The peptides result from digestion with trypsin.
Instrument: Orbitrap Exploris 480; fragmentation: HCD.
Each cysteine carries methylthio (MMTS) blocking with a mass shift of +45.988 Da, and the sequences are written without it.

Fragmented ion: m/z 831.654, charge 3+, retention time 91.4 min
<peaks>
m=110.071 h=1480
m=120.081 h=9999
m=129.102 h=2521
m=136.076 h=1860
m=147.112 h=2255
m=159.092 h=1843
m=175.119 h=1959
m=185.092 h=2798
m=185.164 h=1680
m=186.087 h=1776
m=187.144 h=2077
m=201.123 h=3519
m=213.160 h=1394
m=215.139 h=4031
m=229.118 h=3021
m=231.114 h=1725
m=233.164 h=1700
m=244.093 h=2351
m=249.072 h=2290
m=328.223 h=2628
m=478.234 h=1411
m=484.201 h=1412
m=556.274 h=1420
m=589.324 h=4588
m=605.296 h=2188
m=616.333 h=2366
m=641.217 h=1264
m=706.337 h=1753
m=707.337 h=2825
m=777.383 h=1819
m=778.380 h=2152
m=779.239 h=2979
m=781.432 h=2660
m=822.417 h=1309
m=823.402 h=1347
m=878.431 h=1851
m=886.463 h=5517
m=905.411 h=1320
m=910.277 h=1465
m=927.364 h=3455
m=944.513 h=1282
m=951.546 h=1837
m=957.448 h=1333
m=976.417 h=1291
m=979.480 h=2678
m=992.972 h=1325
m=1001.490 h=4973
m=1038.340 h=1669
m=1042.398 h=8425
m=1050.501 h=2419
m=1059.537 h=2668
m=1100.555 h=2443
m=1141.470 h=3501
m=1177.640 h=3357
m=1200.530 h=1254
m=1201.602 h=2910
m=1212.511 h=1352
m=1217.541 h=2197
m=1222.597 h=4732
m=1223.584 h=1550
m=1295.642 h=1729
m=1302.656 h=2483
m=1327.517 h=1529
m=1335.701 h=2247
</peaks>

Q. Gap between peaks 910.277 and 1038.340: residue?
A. Observed 128.063, residue mass 128.059, matched to glutamine (Q).

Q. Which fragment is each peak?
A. 147.11 -> y1, 478.23 -> y4, 707.34 -> y6, 778.38 -> y7, 927.36 -> y8, 1042.40 -> y9, 1141.47 -> y10, 1212.51 -> y11, 1327.52 -> y12, 186.09 -> b2, 779.24 -> b7, 910.28 -> b8, 1038.34 -> b9, 129.10 -> y1-H2O

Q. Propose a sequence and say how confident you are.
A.
- NADM[Oxidation]SEDMQQDAVDCATQAMEK [85%]
- NADMSEDM[Oxidation]QQDAVDCATQAMEK [15%]
Positional isomers that this scan does not fully resolve.

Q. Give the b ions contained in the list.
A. b2, b7, b8 and b9.

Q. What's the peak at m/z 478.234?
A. m/z 478.234 = y4; the last 4 residues (AMEK), charge 1+.

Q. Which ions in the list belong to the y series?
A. y1, y4, y6, y7, y8, y9, y10, y11 and y12.

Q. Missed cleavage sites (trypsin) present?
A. No site was missed.